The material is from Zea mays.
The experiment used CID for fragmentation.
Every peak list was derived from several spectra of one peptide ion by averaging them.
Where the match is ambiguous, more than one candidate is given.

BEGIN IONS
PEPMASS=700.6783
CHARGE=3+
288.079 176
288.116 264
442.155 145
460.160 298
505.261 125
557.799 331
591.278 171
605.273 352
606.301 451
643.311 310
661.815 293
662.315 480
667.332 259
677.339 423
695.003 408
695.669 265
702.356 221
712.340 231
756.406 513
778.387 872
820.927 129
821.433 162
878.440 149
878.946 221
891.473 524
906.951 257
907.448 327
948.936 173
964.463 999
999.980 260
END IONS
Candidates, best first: {"TADGDEGGKHQLITATVSDGK": "99%"}
PTMs: none
Intensity explained: 86%
Ions assigned: 288.079 = internal DGD; 288.116 = b3; 442.155 = b5-18; 460.160 = b5; 505.261 = y5; 557.799 = y11-18^2+; 605.273 = b12^2+; 606.301 = y6; 643.311 = y19^3+; 661.815 = b13^2+; 677.339 = y7; 695.003 = precursor-17^3+; 712.340 = b14^2+; 756.406 = y15^2+; 778.387 = y8; 820.927 = y16^2+; 821.433 = y16^2+ isotope; 878.440 = y17^2+; 878.946 = y17^2+ isotope; 891.473 = y9; 906.951 = y18^2+; 907.448 = y18^2+ isotope; 948.936 = b19^2+; 964.463 = y19^2+; 999.980 = y20^2+